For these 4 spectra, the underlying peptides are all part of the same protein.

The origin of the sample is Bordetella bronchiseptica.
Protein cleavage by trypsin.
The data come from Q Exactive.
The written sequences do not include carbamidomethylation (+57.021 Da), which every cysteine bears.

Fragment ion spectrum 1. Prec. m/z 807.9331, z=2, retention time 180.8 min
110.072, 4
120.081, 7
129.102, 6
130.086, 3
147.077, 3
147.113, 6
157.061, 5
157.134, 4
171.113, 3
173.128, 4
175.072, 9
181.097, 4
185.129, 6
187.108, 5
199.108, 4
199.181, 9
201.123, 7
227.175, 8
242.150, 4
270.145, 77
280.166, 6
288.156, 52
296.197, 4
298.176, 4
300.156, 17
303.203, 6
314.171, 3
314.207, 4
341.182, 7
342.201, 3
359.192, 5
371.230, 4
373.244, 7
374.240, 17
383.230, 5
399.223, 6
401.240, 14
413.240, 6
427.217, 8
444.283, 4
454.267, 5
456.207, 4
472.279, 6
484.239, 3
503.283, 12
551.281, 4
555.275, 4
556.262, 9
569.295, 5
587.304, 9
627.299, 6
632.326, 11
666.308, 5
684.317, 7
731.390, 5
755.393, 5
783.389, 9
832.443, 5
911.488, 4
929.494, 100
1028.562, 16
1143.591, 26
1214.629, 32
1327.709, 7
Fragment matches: [(129.102, "y1-H2O"), (130.086, "y1-NH3"), (147.077, "a2"), (147.113, "y1"), (157.061, "b2-H2O"), (157.134, "int LA-CO"), (171.113, "int PT-CO"), (173.128, "int SL-CO"), (175.072, "b2"), (181.097, "int PT-H2O"), (185.129, "int LA"), (199.108, "int PT"), (199.181, "int LL-CO"), (201.123, "int SL"), (227.175, "int LL"), (270.145, "b3-H2O"), (280.166, "int VPT-H2O"), (288.156, "b3"), (296.197, "int SLL-H2O"), (298.176, "int VPT"), (300.156, "int LAD"), (303.203, "y3"), (314.207, "int SLL"), (373.244, "a4"), (374.240, "y4"), (383.230, "b4-H2O"), (399.223, "int LADV"), (401.240, "b4"), (413.240, "int LLAD"), (427.217, "int PTVE"), (444.283, "a5"), (454.267, "b5-H2O"), (472.279, "b5"), (503.283, "y5"), (556.262, "int PTVEE"), (569.295, "b6-H2O"), (587.304, "b6"), (627.299, "int PTVEEA"), (632.326, "y6"), (731.390, "y7"), (832.443, "y8"), (911.488, "y9-H2O"), (929.494, "y9"), (1028.562, "y10"), (1143.591, "y11"), (1214.629, "y12"), (1327.709, "y13")]
Candidates: {"SSLLADVPTVEEAGVK": "confident, 99%"}

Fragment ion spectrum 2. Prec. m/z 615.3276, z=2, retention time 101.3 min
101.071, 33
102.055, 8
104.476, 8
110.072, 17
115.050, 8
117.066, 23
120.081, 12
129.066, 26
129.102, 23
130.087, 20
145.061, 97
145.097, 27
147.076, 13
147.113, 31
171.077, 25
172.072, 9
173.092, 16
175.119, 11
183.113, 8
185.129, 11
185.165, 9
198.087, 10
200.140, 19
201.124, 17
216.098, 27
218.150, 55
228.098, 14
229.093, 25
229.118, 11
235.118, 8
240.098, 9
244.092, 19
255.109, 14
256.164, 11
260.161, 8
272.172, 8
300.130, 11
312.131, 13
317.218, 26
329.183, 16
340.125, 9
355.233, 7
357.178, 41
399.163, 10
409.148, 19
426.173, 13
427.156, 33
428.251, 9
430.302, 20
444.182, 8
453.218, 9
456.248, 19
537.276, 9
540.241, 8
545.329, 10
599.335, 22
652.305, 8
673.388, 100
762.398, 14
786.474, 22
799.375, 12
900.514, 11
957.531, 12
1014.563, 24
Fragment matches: [(101.071, "int GA-CO"), (115.050, "int GG"), (117.066, "a2"), (129.066, "int GA"), (129.102, "y1-H2O"), (130.087, "y1-NH3"), (145.061, "b2"), (147.113, "y1"), (172.072, "int GN"), (198.087, "b3-H2O"), (200.140, "y2-H2O"), (201.124, "y2-NH3"), (216.098, "b3"), (218.150, "y2"), (229.093, "int GGN"), (229.118, "int DL"), (244.092, "int GAD"), (255.109, "b4-H2O"), (300.130, "int AGGN"), (312.131, "b5-H2O"), (317.218, "y3"), (357.178, "int IGAD"), (426.173, "b6-H2O"), (427.156, "b6-NH3"), (430.302, "y4"), (444.182, "b6"), (540.241, "b7-NH3"), (545.329, "y5"), (599.335, "y6-NH3"), (673.388, "y7"), (786.474, "y8"), (900.514, "y9"), (957.531, "y10"), (1014.563, "y11")]
Candidates: {"SGAGGNIGADLVAK": "confident, 99%"}

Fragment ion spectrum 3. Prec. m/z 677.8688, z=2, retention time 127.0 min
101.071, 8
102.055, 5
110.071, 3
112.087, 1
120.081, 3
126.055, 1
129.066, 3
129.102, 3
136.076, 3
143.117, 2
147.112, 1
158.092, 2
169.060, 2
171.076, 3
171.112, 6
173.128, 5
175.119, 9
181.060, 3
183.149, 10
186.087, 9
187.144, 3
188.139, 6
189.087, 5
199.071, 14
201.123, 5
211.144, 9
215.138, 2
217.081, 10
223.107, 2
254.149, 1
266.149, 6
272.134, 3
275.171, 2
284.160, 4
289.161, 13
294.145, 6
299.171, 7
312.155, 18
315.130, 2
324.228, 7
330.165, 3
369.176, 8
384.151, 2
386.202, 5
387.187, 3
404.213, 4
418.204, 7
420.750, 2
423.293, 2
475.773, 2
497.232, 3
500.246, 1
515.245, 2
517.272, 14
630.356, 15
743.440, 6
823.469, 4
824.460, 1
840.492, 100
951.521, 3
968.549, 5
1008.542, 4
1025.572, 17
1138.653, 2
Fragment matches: [(101.071, "imm Q"), (102.055, "a1"), (112.087, "imm R-NH3"), (143.117, "int LG-CO"), (158.092, "y1-NH3"), (171.112, "int LG"), (173.128, "int SL-CO"), (175.119, "y1"), (183.149, "int PI-CO"), (186.087, "int GQ"), (189.087, "a2"), (199.071, "b2-H2O"), (201.123, "int SL"), (211.144, "int PI"), (217.081, "b2"), (272.134, "y2-NH3"), (289.161, "y2"), (299.171, "int LGQ"), (312.155, "b3-H2O"), (324.228, "int PII"), (330.165, "b3"), (369.176, "b4-H2O"), (386.202, "int SLGQ"), (387.187, "b4"), (418.204, "y3"), (420.750, "y7(2+)"), (423.293, "int PIIV"), (475.773, "y8-H2O(2+)"), (497.232, "b5-H2O"), (500.246, "y4-NH3"), (515.245, "b5"), (517.272, "y4"), (630.356, "y5"), (743.440, "y6"), (823.469, "y7-NH3"), (840.492, "y7"), (951.521, "y8-NH3"), (968.549, "y8"), (1008.542, "y9-NH3"), (1025.572, "y9"), (1138.653, "y10")]
Candidates: {"ESLGQPIIVENR": "confident, 99%"}

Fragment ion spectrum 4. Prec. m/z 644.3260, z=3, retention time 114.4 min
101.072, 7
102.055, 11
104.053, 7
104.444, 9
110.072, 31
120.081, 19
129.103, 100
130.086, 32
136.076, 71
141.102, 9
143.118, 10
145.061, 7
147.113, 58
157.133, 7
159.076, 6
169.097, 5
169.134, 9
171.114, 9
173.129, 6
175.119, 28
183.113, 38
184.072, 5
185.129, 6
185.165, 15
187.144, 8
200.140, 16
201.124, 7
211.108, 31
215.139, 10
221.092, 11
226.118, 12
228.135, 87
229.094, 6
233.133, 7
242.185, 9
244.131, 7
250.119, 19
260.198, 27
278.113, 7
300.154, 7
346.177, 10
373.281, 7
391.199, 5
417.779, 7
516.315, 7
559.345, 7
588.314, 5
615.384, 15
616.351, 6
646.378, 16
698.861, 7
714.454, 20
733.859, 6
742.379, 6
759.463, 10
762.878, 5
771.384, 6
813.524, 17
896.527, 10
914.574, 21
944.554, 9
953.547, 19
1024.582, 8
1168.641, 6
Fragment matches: [(102.055, "imm E"), (110.072, "imm H"), (129.103, "y1-H2O"), (130.086, "y1-NH3"), (136.076, "imm Y"), (145.061, "int GS"), (147.113, "y1"), (159.076, "int SA"), (173.129, "int LS-CO"), (183.113, "int LS-H2O"), (187.144, "y3(2+)"), (200.140, "a2"), (201.124, "int LS"), (211.108, "b2-NH3"), (221.092, "int YG"), (228.135, "b2"), (229.094, "int GGN"), (242.185, "y2-H2O"), (250.119, "int NY-CO"), (260.198, "y2"), (278.113, "int NY"), (300.154, "int GEL"), (373.281, "y3"), (391.199, "b3"), (559.345, "y5"), (646.378, "y6"), (698.861, "y15(2+)"), (733.859, "y16-NH3(2+)"), (742.379, "y16(2+)"), (759.463, "y7"), (896.527, "y8"), (953.547, "y9"), (1024.582, "y10"), (1168.641, "y12")]
Candidates: {"LNYGSGGNGSAGHLSGELLK": "confident, 99%"}

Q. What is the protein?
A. Tripartite tricarboxylate transporter family receptor (L490_4267, A0ABR4RJ62).

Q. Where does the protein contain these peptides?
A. ESLGQPIIVENR (69-80), SGAGGNIGADLVAK (81-94), LNYGSGGNGSAGHLSGELLK (170-189), SSLLADVPTVEEAGVK (246-261).

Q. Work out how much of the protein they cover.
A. Covered: 62 of 340 residues = 18%.